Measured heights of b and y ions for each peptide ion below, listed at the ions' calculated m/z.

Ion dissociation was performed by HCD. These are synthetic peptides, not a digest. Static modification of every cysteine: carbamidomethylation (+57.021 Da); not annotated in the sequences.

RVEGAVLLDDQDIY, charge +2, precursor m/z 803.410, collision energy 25
{182.081, 0.175} "y1"
{256.177, 0.025} "b2"
{295.165, 0.250} "y2"
{363.219, 0.050} "b7 2+"
{385.219, 0.050} "b3"
{410.192, 0.025} "y3"
{419.761, 0.075} "b8 2+"
{477.274, 0.025} "b9 2+"
{513.278, 0.100} "b5"
{534.788, 0.050} "b10 2+"
{538.251, 0.025} "y4"
{598.817, 0.050} "b11 2+"
{612.346, 0.725} "b6"
{656.331, 1.000} "b12 2+"
{712.873, 0.200} "b13 2+"
{725.430, 0.675} "b7"
{768.305, 0.025} "y6"
{838.515, 0.925} "b8"
{881.389, 0.050} "y7"
{953.541, 0.300} "b9"
{994.473, 0.075} "y8"
{1068.568, 0.175} "b10"
{1196.627, 0.150} "b11"
{1311.654, 0.825} "b12"
{1424.738, 0.075} "b13"

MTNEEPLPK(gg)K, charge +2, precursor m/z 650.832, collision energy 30
{147.113, 0.060} "y1"
{233.095, 0.120} "b2"
{347.138, 0.080} "b3"
{348.724, 0.020} "y5 2+"
{389.251, 0.040} "y2"
{476.181, 0.140} "b4"
{486.303, 1.000} "y3"
{534.788, 0.020} "y8 2+"
{585.312, 0.040} "y9 2+"
{599.388, 0.060} "y4"
{605.224, 0.100} "b5"
{696.440, 0.990} "y5"
{702.276, 0.010} "b6"
{815.360, 0.040} "b7"
{825.483, 0.150} "y6"
{954.525, 0.120} "y7"
{1068.568, 0.180} "y8"
{1154.551, 0.010} "b9"
{1169.616, 0.050} "y9"

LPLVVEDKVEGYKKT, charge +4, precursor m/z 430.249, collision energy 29
{120.066, 0.150} "y1"
{211.144, 0.610} "b2"
{248.160, 0.180} "y2"
{298.674, 0.100} "y5 2+"
{318.187, 0.040} "y8 3+"
{324.228, 0.060} "b3"
{356.529, 0.270} "y9 3+"
{376.255, 0.080} "y3"
{412.729, 0.070} "y7 2+"
{423.297, 0.070} "b4"
{432.566, 0.060} "y11 3+"
{465.589, 0.140} "y12 3+"
{476.777, 0.090} "y8 2+"
{503.284, 0.100} "y13 3+"
{534.290, 0.230} "y9 2+"
{535.635, 0.630} "y14 3+"
{596.340, 0.150} "y5"
{598.812, 0.350} "y10 2+"
{648.346, 1.000} "y11 2+"
{697.880, 0.750} "y12 2+"
{725.383, 0.170} "y6"
{754.422, 0.230} "y13 2+"
{824.451, 0.100} "y7"
{952.546, 0.030} "y8"
{1067.573, 0.030} "y9"
{1196.616, 0.040} "y10"
{1295.684, 0.030} "y11"

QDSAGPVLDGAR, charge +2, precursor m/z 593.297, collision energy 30
{175.119, 0.161} "y1"
{244.093, 0.274} "b2"
{303.178, 0.468} "y3"
{331.125, 0.145} "b3"
{364.208, 0.306} "y7 2+"
{392.719, 0.097} "y8 2+"
{418.204, 0.290} "y4"
{531.289, 0.484} "y5"
{630.357, 0.129} "y6"
{727.410, 0.774} "y7"
{784.431, 1.000} "y8"
{855.468, 0.274} "y9"
{942.500, 0.532} "y10"
{1057.527, 0.113} "y11"

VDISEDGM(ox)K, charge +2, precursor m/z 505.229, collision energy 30
{147.113, 0.130} "y1"
{215.103, 0.520} "b2"
{294.148, 0.040} "y2"
{328.187, 0.050} "b3"
{351.170, 0.170} "y3"
{398.181, 0.090} "y7 2+"
{415.219, 0.040} "b4"
{466.197, 0.140} "y4"
{595.239, 0.200} "y5"
{682.271, 1.000} "y6"
{795.355, 0.630} "y7"
{910.382, 0.540} "y8"

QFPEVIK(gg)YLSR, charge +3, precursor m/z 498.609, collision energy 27
{175.119, 0.120} "y1"
{262.151, 0.290} "y2"
{269.653, 0.020} "y4 2+"
{276.134, 0.120} "b2"
{375.235, 0.390} "y3"
{390.722, 0.420} "y5 2+"
{447.264, 0.270} "y6 2+"
{496.798, 0.070} "y7 2+"
{502.230, 0.030} "b4"
{538.298, 0.990} "y4"
{561.319, 0.040} "y8 2+"
{601.298, 0.110} "b5"
{609.846, 1.000} "y9 2+"
{683.380, 0.050} "y10 2+"
{714.382, 0.100} "b6"
{780.436, 0.400} "y5"
{893.520, 0.110} "y6"
{992.589, 0.070} "y7"
{1121.631, 0.030} "y8"

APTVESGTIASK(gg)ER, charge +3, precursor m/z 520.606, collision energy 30
{169.097, 0.070} "b2"
{175.119, 0.080} "y1"
{270.145, 0.050} "b3"
{273.653, 0.010} "y3 2+"
{304.162, 0.100} "y2"
{317.169, 0.120} "y4 2+"
{352.688, 0.150} "y5 2+"
{369.213, 0.020} "b4"
{409.230, 0.040} "y6 2+"
{498.256, 0.050} "b5"
{531.781, 0.040} "y9 2+"
{546.299, 0.170} "y3"
{585.288, 0.030} "b6"
{596.302, 0.060} "y10 2+"
{633.331, 0.790} "y4"
{642.309, 0.040} "b7"
{645.836, 0.030} "y11 2+"
{696.360, 0.030} "y12 2+"
{704.369, 1.000} "y5"
{743.357, 0.220} "b8"
{744.886, 0.020} "y13 2+"
{817.453, 0.120} "y6"
{856.441, 0.050} "b9"
{918.500, 0.020} "y7"
{927.478, 0.020} "b10"
{975.522, 0.060} "y8"
{1062.554, 0.050} "y9"
{1191.596, 0.030} "y10"

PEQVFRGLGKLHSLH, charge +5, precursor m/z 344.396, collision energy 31
{156.077, 1.000} "y1"
{178.600, 0.020} "y3 2+"
{227.103, 0.310} "b2"
{247.130, 0.330} "y4 2+"
{269.161, 0.170} "y2"
{303.672, 0.130} "y5 2+"
{355.161, 0.250} "b3"
{356.193, 0.290} "y3"
{373.224, 0.120} "y10 3+"
{379.203, 0.060} "b6 2+"
{396.230, 0.100} "y7 2+"
{407.714, 0.040} "b7 2+"
{422.247, 0.410} "y11 3+"
{454.230, 0.020} "b4"
{455.270, 0.120} "y12 3+"
{481.283, 0.040} "y9 2+"
{493.252, 0.290} "y4"
{606.336, 0.100} "y5"

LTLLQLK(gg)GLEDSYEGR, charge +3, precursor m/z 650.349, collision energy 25
{215.139, 0.450} "b2"
{232.140, 0.110} "y2"
{328.223, 0.160} "b3"
{361.183, 0.110} "y3"
{363.656, 0.020} "y6 2+"
{428.178, 0.040} "y7 2+"
{441.307, 0.110} "b4"
{462.797, 0.030} "b7 2+"
{484.720, 0.030} "y8 2+"
{513.230, 0.070} "y9 2+"
{524.246, 0.120} "y4"
{569.366, 0.120} "b5"
{611.278, 0.270} "y5"
{634.299, 0.400} "y10 2+"
{669.885, 0.030} "b11 2+"
{682.450, 0.070} "b6"
{690.841, 0.470} "y11 2+"
{726.305, 0.480} "y6"
{754.871, 0.450} "y12 2+"
{811.413, 0.720} "y13 2+"
{855.348, 0.430} "y7"
{859.454, 0.090} "b14 2+"
{867.955, 1.000} "y14 2+"
{918.479, 0.300} "y15 2+"
{924.588, 0.080} "b7"
{968.432, 0.050} "y8"
{981.609, 0.050} "b8"
{1025.453, 0.500} "y9"
{1267.591, 0.080} "y10"
{1380.675, 0.030} "y11"

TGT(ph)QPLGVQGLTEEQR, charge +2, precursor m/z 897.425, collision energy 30
{159.076, 0.060} "b2"
{175.119, 0.050} "y1"
{303.178, 0.070} "y2"
{340.090, 0.030} "b3"
{432.220, 0.060} "y3"
{468.149, 0.100} "b4"
{561.263, 0.080} "y4"
{662.310, 0.180} "y5"
{663.854, 0.530} "y12 2+"
{727.884, 0.050} "y13 2+"
{775.394, 0.030} "y6"
{832.416, 0.300} "y7"
{960.474, 0.440} "y8"
{1059.543, 0.130} "y9"
{1116.564, 0.470} "y10"
{1229.648, 0.090} "y11"
{1326.701, 1.000} "y12"